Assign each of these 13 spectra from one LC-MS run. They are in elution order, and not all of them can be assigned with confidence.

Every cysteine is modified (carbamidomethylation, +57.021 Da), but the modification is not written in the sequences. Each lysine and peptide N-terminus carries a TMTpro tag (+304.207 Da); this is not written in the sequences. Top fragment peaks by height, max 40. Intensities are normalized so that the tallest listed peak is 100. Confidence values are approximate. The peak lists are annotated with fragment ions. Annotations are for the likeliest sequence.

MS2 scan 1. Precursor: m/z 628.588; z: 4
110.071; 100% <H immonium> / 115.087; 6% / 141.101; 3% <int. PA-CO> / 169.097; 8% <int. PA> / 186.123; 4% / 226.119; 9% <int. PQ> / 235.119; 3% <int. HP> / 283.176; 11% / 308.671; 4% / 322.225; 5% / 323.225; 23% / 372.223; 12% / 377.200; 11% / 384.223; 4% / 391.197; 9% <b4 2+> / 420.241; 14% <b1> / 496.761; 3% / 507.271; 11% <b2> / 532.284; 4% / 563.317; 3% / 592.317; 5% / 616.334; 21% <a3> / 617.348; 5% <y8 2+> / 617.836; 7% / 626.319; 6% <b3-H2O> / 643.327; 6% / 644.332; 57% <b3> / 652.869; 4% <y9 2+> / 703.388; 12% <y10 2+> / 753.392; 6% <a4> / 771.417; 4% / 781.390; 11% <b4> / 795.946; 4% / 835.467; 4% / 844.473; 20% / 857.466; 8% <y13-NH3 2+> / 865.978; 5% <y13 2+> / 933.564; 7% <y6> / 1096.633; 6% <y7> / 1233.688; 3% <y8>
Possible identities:
1) DSHHPAR[+0.9840]TAHYGSLPQK, fair, 65%

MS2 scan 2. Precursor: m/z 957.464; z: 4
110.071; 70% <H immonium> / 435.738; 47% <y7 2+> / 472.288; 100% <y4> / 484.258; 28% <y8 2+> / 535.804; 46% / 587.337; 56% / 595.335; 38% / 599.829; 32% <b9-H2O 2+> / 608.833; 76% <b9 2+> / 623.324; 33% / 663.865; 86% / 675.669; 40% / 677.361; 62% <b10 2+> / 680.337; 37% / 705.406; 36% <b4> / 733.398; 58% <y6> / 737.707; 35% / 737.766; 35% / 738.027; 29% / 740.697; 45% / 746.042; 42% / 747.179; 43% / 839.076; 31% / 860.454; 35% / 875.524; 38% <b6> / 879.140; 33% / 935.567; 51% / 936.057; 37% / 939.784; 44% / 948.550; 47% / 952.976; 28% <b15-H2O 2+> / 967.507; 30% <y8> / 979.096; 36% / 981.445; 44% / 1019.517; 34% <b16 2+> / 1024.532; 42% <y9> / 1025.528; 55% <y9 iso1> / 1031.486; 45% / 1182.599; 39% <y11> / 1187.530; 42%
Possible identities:
1) GLTEGLHGFHVHEFGDNTAGCTSAGPHFNPLSR as its M+3 isotope, good, 90%
Molecular formula: C161[13C]7H248N48[15N]2O51S

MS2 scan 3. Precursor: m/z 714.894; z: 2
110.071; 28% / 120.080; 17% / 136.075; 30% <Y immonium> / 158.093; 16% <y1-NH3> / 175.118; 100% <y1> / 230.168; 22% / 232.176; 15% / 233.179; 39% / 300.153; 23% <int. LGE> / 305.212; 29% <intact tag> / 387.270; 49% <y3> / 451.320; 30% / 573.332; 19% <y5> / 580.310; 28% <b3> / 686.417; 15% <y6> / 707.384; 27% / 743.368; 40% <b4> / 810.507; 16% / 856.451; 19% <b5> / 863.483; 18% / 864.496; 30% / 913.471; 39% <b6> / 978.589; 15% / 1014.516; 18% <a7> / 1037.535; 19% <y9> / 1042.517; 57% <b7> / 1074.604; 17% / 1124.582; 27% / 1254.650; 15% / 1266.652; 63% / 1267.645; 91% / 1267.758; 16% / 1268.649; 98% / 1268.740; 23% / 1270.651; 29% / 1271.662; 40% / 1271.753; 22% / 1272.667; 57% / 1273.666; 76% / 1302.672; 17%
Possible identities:
1) SGMYLGELVR, tentative, 50%
2) SGMYLGEIVR, tentative, 50%
I/L variants: identical fragment masses.

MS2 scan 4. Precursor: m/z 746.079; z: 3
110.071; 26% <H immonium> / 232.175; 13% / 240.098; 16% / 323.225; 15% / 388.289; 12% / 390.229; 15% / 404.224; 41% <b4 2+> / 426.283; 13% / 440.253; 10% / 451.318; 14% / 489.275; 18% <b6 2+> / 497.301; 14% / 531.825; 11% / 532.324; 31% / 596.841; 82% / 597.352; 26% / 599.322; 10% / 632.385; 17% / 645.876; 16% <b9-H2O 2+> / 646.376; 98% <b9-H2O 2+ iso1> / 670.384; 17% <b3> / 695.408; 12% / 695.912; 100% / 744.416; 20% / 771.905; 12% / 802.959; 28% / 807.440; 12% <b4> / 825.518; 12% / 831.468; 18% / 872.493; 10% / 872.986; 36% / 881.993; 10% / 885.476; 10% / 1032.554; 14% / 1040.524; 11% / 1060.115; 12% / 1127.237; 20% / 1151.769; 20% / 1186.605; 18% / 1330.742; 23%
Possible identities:
1) HLDHVAALFPGDVDRLR as its M+1 isotope, tentative, 40%

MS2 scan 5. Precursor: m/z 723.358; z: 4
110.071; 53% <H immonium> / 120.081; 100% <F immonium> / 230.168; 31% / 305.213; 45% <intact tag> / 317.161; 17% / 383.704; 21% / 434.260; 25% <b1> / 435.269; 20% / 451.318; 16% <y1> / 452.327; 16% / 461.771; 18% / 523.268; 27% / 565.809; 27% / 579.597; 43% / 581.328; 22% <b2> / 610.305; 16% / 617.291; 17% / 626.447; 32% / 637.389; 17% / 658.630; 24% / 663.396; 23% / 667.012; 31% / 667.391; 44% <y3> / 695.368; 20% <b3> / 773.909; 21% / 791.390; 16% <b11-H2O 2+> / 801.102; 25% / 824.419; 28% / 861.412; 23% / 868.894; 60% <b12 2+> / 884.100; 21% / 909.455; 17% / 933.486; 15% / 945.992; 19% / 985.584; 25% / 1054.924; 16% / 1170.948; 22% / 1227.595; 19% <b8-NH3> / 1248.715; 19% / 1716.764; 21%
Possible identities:
1) EFNAETFTFHADICTLSEK with a sodium ion in place of a proton (+21.982 Da); the site is not settled, tentative, 40%

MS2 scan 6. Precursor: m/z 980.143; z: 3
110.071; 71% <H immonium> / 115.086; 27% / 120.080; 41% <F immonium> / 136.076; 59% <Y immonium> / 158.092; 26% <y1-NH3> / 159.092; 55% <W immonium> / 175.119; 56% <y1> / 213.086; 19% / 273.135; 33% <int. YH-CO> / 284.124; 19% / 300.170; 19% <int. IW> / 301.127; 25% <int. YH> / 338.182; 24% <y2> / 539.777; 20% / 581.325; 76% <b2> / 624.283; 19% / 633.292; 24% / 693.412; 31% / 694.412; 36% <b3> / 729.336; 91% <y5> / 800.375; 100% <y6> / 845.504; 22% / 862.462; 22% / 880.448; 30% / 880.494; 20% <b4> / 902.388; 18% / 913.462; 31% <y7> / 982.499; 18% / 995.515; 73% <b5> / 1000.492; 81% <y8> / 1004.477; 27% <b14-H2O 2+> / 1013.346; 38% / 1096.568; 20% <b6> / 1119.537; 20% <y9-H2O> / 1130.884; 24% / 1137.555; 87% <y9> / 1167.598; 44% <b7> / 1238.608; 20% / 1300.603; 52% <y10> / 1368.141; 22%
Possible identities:
1) FEIWDTAGQ[+0.9840]ERYHSLAPMYYR, fair, 70%
2) FEIWDTAGQERYHSLAPMYYR as its M+1 isotope, speculative, 20%
A deamidated peptide is hard to tell from a heavier isotope of the unmodified one.

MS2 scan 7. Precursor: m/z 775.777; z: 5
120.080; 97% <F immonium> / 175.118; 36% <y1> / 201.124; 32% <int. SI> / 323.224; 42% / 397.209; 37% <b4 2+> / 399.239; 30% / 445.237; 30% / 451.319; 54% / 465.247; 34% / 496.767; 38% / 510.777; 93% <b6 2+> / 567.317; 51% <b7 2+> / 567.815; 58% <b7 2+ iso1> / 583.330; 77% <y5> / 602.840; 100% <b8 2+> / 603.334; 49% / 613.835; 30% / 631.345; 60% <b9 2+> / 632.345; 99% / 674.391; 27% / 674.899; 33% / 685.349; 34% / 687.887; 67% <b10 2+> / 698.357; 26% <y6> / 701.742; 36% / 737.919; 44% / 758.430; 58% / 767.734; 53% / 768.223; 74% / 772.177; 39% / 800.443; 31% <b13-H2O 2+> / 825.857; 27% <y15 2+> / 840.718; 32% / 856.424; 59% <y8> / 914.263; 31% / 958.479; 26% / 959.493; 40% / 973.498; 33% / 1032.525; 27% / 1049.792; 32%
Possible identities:
1) TYSHLNIAGLVGSIDNDFCGTDM[+15.9949]TIGTDSALHR as its M+3 isotope, good, 90%
Molecular formula: C158[13C]7H260N44[15N]2O57S2

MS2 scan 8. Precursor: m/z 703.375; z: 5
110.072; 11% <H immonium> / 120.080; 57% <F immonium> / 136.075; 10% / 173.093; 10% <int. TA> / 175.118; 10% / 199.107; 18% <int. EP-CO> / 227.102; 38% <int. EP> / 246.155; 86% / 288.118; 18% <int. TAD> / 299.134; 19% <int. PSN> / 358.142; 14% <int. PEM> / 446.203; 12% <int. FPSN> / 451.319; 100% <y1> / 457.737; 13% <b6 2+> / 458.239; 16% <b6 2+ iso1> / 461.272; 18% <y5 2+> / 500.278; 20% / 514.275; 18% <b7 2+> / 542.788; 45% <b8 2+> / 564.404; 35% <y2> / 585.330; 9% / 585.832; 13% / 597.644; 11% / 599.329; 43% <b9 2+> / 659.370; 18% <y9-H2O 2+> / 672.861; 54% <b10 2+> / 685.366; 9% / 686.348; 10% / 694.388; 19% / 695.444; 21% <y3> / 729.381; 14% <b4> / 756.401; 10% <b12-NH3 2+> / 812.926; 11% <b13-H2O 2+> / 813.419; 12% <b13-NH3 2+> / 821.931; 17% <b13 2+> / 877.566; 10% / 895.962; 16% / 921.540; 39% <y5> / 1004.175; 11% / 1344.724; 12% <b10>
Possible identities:
1) GETHQGIGLFPSNFVTADLTAEPEMIK as its M+2 isotope, good, 90%
Molecular formula: C145[13C]14H250N34[15N]4O48S

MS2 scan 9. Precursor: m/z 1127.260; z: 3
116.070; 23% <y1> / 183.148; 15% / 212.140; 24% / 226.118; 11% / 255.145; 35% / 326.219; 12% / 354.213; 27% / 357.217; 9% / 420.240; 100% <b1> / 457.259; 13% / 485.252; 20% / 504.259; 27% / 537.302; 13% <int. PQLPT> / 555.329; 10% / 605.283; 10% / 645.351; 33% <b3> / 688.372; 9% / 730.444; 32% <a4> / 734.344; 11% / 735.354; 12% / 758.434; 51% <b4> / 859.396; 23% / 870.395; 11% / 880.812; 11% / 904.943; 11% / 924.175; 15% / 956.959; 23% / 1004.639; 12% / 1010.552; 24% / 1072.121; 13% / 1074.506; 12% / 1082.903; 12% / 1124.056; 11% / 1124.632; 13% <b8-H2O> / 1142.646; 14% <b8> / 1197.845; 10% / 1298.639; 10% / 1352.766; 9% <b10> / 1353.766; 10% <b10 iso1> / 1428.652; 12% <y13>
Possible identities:
1) DPQLPTVSPLPRVMIPTAPHTEYIESSP as its M+3 isotope, good, 90%
Molecular formula: C146[13C]7H243N35[15N]2O46S

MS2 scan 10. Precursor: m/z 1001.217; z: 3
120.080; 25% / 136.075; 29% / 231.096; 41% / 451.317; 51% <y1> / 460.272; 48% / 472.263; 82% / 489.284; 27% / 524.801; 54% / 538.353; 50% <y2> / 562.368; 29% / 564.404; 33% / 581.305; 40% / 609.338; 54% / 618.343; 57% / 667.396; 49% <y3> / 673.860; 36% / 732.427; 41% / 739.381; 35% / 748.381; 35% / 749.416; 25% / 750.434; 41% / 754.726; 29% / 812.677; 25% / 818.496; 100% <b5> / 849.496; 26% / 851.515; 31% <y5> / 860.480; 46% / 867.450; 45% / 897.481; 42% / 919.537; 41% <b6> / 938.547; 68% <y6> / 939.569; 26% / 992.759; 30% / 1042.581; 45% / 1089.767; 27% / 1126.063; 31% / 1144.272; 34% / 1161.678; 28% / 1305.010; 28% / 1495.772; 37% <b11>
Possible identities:
1) EVTALTSQTEMLRAQVSALESK as its M+1 isotope, tentative, 40%
2) EVTALTSQTEMLRAQ[+0.9840]VSALESK, tentative, 40%
3) EVTALTSQ[+0.9840]TEMLRAQVSALESK, speculative, 10%
A deamidated peptide is hard to tell from a heavier isotope of the unmodified one.

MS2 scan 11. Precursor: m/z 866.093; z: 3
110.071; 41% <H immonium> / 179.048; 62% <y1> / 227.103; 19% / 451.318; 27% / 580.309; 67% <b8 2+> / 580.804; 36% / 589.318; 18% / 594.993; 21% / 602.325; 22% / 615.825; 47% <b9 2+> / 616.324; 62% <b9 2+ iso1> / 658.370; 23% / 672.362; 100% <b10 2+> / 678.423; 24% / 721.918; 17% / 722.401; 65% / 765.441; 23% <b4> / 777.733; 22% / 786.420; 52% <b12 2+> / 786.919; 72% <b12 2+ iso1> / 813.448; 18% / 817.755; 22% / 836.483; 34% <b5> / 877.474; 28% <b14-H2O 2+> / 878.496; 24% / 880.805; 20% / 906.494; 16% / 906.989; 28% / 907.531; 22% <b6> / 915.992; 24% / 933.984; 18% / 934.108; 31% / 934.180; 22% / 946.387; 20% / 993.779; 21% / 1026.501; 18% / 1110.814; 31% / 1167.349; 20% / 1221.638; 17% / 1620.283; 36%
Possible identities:
1) FEALAAHDALVELSGAMNTTAC, good, 90%
Molecular formula: C105[13C]7H179N27[15N]2O37S2

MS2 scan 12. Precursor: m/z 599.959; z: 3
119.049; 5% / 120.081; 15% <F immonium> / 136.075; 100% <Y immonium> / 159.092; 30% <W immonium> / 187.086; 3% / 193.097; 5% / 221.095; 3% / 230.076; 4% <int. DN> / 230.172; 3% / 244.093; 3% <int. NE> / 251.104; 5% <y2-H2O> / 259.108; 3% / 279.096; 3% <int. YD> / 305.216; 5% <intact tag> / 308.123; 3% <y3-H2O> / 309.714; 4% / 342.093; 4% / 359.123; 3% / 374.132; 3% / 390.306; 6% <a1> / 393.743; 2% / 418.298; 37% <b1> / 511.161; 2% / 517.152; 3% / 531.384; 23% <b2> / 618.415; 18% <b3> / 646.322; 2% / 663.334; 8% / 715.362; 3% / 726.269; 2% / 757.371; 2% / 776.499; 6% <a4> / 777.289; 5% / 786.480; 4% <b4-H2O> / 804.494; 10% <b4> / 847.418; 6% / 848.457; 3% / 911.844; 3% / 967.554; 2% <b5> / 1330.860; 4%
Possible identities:
1) LISWYDNEFGYS, fair, 80%

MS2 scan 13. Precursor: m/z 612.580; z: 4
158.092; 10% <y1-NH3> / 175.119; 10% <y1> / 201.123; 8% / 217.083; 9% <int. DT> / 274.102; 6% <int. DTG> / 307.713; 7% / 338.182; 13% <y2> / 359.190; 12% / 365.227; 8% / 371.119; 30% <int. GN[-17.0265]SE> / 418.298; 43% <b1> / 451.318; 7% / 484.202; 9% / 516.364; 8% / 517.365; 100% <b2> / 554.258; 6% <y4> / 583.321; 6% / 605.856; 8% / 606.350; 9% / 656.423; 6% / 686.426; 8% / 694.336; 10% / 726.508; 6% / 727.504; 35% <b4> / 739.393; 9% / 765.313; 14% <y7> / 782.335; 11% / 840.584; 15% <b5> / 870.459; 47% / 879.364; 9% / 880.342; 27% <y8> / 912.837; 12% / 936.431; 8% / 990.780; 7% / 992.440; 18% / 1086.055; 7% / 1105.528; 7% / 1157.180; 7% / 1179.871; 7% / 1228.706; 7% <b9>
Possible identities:
1) LVPLLDTGDIIIDGGN[-17.0265]SEYR, fair, 70%

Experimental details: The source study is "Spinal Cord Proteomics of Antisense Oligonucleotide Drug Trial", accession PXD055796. Organism: Homo sapiens. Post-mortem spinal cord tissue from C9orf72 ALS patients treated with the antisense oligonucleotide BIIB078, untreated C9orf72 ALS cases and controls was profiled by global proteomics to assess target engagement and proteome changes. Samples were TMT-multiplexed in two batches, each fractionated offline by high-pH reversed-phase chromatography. Sample details: run type: fraction series; material: spinal cord tissue; extract: high-pH reversed-phase peptide fraction; fraction: 87. The protein sample was treated with trypsin for digestion. Tandem mass spectra were obtained on Orbitrap Astral by means of HCD fragmentation.